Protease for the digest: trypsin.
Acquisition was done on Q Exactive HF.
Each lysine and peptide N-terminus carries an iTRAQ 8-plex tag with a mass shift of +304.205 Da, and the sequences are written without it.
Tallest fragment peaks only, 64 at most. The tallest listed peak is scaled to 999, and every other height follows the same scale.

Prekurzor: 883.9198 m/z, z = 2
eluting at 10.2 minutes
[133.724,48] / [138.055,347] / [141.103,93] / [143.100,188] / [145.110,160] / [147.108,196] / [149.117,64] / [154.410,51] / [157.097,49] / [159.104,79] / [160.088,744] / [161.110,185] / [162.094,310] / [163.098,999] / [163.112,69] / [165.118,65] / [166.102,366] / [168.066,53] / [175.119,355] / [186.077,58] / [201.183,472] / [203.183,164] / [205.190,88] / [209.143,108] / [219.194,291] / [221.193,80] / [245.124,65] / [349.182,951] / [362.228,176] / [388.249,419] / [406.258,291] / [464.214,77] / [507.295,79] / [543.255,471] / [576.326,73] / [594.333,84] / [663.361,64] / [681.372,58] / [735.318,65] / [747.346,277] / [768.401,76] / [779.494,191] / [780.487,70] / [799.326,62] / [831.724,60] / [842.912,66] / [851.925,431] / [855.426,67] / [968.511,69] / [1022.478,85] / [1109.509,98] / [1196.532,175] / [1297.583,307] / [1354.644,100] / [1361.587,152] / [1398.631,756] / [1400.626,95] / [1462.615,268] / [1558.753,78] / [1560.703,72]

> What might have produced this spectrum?
TTSSSSITSM(ox)DSSR, very strong, 99%

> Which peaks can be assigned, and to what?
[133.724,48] unassigned / [138.055,347] unassigned / [141.103,93] unassigned / [143.100,188] unassigned / [145.110,160] unassigned / [147.108,196] unassigned / [149.117,64] unassigned / [154.410,51] unassigned / [157.097,49] unassigned / [159.104,79] unassigned / [160.088,744] unassigned / [161.110,185] unassigned / [162.094,310] unassigned / [163.098,999] unassigned / [163.112,69] unassigned / [165.118,65] unassigned / [166.102,366] unassigned / [168.066,53] unassigned / [175.119,355] y1 / [186.077,58] unassigned / [201.183,472] unassigned / [203.183,164] unassigned / [205.190,88] unassigned / [209.143,108] unassigned / [219.194,291] unassigned / [221.193,80] unassigned / [245.124,65] y2-NH3 / [349.182,951] y3 / [362.228,176] unassigned / [388.249,419] unassigned / [406.258,291] b1 / [464.214,77] y4 / [507.295,79] unassigned / [543.255,471] unassigned / [576.326,73] b3-H2O / [594.333,84] b3 / [663.361,64] b4-H2O / [681.372,58] b4 / [735.318,65] unassigned / [747.346,277] unassigned / [768.401,76] b5 / [779.494,191] unassigned / [780.487,70] unassigned / [799.326,62] y7 / [831.724,60] unassigned / [842.912,66] unassigned / [851.925,431] precursor-CH4SO++ / [855.426,67] b6 / [968.511,69] b7 / [1022.478,85] y10-CH4SO / [1109.509,98] y11-CH4SO / [1196.532,175] y12-CH4SO / [1297.583,307] y13-CH4SO / [1354.644,100] unassigned / [1361.587,152] y13 / [1398.631,756] unassigned / [1400.626,95] b11-H2O / [1462.615,268] unassigned / [1558.753,78] unassigned / [1560.703,72] unassigned

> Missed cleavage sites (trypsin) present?
No, none.

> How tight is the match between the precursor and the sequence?
The calculated m/z is 883.9226, so the error is -3.2 ppm.